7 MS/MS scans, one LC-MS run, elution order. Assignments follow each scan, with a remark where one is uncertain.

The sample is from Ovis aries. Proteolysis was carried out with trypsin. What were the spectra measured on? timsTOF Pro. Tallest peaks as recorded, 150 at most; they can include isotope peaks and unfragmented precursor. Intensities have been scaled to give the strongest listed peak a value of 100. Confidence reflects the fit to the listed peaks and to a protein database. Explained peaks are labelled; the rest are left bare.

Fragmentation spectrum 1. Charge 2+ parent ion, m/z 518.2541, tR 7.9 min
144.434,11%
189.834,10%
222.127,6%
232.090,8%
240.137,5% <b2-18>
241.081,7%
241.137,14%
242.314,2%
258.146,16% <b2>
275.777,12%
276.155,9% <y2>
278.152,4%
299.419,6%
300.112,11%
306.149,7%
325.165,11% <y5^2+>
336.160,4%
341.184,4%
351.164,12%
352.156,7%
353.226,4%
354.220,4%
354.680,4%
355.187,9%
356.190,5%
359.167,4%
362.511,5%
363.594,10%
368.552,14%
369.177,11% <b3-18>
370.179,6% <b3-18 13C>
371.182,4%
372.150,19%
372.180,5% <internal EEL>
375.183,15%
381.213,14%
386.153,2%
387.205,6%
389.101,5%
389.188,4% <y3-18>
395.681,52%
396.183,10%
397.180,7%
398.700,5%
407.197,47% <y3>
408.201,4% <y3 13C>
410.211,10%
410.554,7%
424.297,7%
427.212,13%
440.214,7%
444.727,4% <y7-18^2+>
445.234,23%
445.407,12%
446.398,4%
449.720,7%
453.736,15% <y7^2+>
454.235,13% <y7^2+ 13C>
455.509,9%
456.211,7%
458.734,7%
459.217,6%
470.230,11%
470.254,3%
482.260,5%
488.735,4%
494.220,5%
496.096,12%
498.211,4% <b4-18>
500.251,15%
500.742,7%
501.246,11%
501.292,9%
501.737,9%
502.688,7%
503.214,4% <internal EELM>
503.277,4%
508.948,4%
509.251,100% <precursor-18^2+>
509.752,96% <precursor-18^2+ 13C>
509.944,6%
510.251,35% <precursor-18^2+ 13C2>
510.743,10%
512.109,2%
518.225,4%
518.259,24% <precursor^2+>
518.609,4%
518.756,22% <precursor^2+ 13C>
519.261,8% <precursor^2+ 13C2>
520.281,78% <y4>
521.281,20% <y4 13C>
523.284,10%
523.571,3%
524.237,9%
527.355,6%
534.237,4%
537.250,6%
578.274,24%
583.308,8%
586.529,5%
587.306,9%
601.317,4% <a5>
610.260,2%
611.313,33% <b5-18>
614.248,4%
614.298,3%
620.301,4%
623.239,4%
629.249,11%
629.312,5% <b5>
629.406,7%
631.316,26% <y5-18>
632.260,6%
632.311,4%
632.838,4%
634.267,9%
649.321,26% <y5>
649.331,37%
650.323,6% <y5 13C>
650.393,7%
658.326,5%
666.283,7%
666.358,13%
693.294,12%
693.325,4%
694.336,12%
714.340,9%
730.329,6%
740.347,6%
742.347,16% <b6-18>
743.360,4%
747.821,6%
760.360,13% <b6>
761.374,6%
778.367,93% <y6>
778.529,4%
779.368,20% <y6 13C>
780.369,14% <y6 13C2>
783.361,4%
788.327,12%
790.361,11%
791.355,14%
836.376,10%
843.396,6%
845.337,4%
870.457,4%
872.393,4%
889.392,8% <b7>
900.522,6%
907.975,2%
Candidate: EKEELMEK
Est. probability: 99%
Could also be: nothing close
Theoretical neutral mass: 1034.4954 Da; Error: -1.7 ppm; Matched intensity: 46%; Precursor neutral mass: 1034.494 Da; Stretches of unproven order: none

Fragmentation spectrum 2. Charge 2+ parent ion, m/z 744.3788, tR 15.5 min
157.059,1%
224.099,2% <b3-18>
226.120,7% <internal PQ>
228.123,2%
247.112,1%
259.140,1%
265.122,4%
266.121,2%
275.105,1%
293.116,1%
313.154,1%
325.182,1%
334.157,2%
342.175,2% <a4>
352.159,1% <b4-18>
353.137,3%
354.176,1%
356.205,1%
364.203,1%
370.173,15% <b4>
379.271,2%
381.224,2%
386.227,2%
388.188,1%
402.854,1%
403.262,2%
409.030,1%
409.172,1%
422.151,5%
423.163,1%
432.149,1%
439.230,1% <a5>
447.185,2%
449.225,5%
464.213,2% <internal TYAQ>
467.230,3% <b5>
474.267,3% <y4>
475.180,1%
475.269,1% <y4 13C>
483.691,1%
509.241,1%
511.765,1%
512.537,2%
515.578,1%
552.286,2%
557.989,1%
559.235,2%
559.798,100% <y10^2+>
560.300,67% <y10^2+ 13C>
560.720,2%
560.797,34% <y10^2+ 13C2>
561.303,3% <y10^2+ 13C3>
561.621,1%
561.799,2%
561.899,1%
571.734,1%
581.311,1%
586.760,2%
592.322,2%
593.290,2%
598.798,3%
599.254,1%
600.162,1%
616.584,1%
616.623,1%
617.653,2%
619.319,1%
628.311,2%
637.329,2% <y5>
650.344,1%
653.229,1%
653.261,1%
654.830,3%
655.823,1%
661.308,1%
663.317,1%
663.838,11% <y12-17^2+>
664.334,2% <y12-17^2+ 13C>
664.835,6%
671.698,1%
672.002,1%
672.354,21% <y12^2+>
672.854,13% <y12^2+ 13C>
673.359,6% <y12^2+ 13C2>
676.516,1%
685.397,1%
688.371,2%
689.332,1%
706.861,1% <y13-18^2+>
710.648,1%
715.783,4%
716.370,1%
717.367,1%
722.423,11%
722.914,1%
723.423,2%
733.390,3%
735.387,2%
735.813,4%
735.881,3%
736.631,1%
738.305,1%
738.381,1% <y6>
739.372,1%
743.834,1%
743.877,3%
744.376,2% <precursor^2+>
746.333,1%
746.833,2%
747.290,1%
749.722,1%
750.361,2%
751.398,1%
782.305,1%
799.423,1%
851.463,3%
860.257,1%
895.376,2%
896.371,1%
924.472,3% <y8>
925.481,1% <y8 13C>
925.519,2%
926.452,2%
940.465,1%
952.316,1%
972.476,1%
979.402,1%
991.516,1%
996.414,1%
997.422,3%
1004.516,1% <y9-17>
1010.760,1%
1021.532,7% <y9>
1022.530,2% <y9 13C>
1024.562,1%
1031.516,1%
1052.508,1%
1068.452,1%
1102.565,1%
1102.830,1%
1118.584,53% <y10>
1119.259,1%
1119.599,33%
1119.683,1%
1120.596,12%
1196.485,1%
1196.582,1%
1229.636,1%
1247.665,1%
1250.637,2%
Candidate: GSPQPPSVTYAQQK
Est. probability: 90%
Could also be: nothing close
Theoretical neutral mass: 1486.7416 Da; Error: +1.0 ppm; Matched intensity: 62%; Precursor neutral mass: 1486.743 Da; Stretches of unproven order: G1-S2, P3-Q4, S7-V8, A11-K14

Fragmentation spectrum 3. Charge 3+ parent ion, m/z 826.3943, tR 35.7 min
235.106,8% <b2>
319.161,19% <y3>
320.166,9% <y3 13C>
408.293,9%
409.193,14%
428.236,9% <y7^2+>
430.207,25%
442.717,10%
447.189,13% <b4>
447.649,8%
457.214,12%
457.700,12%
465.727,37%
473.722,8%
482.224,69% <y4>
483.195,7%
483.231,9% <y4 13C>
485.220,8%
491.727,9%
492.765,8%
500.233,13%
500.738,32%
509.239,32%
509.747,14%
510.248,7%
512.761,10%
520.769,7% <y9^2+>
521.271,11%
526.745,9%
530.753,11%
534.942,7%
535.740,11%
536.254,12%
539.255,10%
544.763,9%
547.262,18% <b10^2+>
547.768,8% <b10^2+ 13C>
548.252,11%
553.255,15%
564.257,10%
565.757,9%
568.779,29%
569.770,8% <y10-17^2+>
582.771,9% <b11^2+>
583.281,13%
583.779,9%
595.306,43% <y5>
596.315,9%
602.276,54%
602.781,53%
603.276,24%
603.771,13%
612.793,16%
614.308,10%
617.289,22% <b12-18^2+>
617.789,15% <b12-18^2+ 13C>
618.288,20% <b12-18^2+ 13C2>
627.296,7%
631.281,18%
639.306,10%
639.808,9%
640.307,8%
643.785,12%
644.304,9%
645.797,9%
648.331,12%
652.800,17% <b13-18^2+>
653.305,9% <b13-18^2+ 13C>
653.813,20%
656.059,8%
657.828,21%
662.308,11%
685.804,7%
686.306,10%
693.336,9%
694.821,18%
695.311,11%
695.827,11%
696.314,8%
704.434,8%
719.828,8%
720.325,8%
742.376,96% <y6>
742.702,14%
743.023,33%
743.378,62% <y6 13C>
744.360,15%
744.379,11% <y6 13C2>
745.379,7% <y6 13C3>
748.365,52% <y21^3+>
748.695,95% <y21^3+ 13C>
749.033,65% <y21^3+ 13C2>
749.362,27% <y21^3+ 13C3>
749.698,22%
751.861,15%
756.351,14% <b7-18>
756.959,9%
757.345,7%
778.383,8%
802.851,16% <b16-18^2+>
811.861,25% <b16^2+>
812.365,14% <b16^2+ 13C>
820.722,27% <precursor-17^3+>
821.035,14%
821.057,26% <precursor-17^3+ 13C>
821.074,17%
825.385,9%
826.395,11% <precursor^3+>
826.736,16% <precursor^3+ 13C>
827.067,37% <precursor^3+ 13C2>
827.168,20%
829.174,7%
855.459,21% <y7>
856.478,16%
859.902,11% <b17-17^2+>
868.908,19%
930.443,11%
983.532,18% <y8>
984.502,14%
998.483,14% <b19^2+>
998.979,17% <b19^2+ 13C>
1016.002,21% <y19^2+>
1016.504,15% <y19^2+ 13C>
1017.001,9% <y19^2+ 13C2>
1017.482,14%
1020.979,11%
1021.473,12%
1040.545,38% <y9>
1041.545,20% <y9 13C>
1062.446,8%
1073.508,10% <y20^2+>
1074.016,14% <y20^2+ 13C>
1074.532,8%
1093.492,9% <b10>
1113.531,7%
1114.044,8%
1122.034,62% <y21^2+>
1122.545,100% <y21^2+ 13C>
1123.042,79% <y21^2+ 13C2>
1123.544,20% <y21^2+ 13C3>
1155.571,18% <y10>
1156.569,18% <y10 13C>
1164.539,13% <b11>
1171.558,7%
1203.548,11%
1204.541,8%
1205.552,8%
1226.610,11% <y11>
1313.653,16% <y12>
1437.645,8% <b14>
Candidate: FSPDGNRFATASADGQIFIYDGK
Est. probability: 99%
Could also be: nothing close
Theoretical neutral mass: 2476.1659 Da; Error: -1.9 ppm; Matched intensity: 54%; Precursor neutral mass: 2476.161 Da; Stretches of unproven order: F1-S2, G5-T10, D21-K23

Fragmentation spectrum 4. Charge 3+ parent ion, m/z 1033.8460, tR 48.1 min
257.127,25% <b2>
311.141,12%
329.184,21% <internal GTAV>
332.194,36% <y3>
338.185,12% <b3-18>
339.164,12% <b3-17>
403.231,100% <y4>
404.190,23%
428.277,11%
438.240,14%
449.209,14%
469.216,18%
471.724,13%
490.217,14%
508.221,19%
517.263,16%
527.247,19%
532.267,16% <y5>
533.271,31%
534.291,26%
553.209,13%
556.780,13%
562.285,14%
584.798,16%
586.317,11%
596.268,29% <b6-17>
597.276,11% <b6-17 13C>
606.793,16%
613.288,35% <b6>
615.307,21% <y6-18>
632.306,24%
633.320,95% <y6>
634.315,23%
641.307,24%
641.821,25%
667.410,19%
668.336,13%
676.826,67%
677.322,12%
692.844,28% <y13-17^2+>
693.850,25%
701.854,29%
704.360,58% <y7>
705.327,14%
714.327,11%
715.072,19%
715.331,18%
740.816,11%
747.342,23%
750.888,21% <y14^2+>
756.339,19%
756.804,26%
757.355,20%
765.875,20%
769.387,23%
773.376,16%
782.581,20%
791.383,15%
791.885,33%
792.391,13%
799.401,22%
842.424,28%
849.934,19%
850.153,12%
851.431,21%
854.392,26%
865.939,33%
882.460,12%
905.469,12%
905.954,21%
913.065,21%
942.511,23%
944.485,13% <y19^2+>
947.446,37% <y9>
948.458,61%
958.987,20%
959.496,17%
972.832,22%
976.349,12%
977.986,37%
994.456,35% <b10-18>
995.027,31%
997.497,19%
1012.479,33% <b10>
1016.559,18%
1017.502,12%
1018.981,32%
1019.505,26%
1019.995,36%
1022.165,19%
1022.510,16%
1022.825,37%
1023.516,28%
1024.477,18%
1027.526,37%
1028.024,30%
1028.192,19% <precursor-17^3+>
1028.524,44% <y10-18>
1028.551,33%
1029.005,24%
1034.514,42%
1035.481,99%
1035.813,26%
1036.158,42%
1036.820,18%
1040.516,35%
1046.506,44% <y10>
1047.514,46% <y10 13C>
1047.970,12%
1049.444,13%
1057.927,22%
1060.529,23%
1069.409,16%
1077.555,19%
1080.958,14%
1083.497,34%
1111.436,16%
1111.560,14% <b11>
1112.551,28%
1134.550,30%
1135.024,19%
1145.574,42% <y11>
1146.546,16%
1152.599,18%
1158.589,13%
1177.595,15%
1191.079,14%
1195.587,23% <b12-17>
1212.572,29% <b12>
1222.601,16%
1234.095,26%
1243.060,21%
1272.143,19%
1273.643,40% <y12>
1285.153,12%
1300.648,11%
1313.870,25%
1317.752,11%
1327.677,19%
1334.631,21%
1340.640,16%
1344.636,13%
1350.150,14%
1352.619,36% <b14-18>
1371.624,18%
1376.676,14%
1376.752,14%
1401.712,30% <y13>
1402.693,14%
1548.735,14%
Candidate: QQVEGAAQEAVTSAGTAVQQVVDQATEAGQK
Est. probability: 99%
Could also be: nothing close
Theoretical neutral mass: 3098.5116 Da; Error: +1.5 ppm; Matched intensity: 28%; Precursor neutral mass: 3098.516 Da; Stretches of unproven order: V3-A6, A7-A10, S13-A17, D23-Q24, G29-K31

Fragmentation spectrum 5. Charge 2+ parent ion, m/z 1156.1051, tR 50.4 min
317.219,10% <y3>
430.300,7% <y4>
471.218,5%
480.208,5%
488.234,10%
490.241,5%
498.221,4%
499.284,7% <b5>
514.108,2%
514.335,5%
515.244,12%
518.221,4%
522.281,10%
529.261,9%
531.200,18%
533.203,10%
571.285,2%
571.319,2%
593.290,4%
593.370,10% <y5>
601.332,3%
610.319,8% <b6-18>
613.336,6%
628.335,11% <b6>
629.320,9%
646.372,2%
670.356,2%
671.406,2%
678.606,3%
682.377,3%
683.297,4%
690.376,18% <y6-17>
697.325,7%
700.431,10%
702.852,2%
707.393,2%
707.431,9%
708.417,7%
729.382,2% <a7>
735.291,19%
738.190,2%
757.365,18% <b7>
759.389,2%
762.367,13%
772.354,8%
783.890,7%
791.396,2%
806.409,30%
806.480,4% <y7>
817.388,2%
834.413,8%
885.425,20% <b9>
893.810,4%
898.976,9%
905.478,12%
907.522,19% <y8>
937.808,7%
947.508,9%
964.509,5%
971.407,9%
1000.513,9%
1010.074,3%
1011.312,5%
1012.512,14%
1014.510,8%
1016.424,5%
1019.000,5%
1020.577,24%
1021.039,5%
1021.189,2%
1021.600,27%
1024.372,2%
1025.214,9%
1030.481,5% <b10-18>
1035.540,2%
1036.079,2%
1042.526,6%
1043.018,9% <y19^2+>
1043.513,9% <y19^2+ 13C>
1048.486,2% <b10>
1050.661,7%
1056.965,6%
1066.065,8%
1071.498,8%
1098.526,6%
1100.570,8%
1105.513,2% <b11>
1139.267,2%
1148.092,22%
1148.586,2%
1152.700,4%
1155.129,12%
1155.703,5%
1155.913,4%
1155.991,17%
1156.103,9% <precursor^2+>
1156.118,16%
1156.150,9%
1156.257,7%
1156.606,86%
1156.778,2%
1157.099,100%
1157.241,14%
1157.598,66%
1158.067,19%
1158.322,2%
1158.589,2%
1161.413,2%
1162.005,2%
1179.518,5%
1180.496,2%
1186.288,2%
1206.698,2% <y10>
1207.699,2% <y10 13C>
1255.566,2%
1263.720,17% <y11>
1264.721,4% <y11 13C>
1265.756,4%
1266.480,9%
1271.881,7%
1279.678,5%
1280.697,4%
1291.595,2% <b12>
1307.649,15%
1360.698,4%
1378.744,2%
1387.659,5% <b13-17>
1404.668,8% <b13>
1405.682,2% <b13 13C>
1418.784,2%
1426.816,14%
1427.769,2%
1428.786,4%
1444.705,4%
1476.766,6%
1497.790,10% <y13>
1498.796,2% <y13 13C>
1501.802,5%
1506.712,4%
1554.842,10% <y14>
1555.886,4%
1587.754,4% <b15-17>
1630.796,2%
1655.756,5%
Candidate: IISGQEEGAYGWITVNYLLGK
Est. probability: 99%
Could also be: nothing close
Theoretical neutral mass: 2310.1896 Da; Error: +2.6 ppm; Matched intensity: 19%; Precursor neutral mass: 2310.196 Da; Stretches of unproven order: S3-Q5, V15-N16, L19-K21

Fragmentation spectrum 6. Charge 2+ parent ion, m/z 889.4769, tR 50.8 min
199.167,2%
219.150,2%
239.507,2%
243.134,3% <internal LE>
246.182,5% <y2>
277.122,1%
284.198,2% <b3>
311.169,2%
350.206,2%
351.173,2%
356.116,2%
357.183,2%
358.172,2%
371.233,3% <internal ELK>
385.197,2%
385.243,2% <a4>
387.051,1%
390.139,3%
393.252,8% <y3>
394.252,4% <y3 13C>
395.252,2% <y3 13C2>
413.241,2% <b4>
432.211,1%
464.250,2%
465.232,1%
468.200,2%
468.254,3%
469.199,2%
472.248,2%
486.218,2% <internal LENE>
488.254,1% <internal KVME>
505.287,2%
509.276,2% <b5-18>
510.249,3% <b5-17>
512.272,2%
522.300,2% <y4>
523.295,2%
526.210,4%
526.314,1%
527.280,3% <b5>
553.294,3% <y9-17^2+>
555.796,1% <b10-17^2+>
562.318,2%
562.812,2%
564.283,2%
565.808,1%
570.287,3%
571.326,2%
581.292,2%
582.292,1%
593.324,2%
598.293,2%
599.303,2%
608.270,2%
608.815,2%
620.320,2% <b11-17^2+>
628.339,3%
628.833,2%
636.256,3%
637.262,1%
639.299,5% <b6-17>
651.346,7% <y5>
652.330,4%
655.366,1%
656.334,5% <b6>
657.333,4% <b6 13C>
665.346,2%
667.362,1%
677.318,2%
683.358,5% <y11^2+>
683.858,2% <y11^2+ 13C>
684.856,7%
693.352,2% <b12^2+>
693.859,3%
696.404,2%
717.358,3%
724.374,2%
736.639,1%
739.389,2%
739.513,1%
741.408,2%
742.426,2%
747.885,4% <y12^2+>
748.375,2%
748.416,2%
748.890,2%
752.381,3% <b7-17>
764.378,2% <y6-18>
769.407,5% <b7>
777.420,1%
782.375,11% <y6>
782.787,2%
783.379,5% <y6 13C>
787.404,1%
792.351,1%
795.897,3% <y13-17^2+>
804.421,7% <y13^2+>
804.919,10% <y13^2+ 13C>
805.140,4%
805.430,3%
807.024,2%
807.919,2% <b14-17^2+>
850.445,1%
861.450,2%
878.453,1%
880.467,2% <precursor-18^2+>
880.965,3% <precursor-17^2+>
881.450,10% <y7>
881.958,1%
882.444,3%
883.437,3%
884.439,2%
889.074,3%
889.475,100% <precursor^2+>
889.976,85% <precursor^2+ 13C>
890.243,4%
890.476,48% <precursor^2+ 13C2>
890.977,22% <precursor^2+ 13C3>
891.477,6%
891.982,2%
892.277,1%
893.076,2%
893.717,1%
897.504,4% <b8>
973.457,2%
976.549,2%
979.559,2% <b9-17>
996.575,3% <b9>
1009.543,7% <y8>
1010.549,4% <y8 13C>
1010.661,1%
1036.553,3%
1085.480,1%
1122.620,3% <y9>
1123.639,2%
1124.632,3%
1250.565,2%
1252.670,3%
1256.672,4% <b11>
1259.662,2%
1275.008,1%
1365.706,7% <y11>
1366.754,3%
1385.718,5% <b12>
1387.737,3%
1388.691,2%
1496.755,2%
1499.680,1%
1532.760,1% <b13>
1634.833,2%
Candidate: GLLENELKVMEEFVK
Est. probability: 99%
Could also be: nothing close
Theoretical neutral mass: 1776.9332 Da; Error: +3.4 ppm; Matched intensity: 68%; Precursor neutral mass: 1776.939 Da; Stretches of unproven order: G1-L2, V14-K15

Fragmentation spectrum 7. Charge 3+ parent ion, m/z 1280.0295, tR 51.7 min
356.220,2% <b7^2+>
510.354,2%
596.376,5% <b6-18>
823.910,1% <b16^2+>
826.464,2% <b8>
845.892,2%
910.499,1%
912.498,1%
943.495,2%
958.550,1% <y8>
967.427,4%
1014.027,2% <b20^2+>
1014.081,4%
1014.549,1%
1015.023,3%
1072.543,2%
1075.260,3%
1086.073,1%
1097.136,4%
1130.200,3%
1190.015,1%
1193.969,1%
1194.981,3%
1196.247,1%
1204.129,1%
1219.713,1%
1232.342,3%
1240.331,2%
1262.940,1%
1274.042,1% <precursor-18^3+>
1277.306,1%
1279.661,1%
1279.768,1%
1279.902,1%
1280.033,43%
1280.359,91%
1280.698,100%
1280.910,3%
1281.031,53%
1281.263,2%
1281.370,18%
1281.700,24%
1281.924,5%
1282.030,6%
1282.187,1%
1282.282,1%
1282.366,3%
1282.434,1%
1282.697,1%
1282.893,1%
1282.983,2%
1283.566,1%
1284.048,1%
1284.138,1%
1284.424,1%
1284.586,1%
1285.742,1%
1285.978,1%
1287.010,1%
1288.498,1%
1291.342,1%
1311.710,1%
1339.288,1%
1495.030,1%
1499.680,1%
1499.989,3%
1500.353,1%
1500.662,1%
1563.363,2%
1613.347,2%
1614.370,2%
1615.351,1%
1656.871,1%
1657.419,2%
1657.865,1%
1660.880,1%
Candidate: AKLTISPDYAYGATGHPGIIPPNATLIFDVELLKLE
Est. probability: 60%
Could also be: nothing close
Precursor neutral mass: 3837.067 Da